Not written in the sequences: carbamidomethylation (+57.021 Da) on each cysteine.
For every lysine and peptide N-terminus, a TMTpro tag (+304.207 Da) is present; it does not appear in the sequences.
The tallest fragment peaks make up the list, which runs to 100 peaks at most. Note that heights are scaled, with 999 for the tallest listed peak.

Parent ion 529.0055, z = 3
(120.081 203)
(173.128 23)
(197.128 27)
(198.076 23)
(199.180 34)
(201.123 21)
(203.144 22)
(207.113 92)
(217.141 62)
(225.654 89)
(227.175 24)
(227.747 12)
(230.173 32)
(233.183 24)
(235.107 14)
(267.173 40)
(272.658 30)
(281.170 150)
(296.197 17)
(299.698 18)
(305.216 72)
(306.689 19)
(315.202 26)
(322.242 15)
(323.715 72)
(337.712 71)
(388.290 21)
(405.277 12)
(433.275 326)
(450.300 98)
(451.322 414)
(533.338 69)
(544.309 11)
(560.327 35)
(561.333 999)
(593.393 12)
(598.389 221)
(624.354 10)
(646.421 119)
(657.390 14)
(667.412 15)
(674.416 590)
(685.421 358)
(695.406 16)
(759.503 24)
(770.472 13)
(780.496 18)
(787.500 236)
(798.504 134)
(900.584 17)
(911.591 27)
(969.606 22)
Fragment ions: F immonium 120.081 | int. LS-28 173.128 | int. IL-28 199.180 | int. LS 201.123 | int. SF-28 207.113 | int. IL 227.175 | int. SF 235.107 | y2(2+) 299.698 | whole tag 305.216 | a1 405.277 | b1 433.275 | y1 451.322 | a2 533.338 | b2-17 544.309 | b2 561.333 | y2 598.389 | a3 646.421 | b3-17 657.390 | y3-18 667.412 | b3 674.416 | y3 685.421 | a4 759.503 | b4-17 770.472 | y4-18 780.496 | b4 787.500 | y4 798.504 | b5 900.584 | y5 911.591 | b6-18 969.606
Best candidate: QQILLSFK (confidence 99%)
Molecular formula: C62[13C]14H127N13[15N]4O18; Precursor error: +3.2 ppm; Explained intensity: 82%; Backbone bonds with an ion: 7 of 7; Protein's organism: Homo sapiens

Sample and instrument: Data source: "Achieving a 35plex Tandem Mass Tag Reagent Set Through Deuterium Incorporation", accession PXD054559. Source organism: Homo sapiens. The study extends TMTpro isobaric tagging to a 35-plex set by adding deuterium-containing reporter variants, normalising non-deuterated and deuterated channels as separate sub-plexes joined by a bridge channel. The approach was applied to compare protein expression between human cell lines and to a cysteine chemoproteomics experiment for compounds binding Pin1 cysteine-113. Conditions of this sample: material: cells. The proteins were cleaved with trypsin. Frag. method: HCD.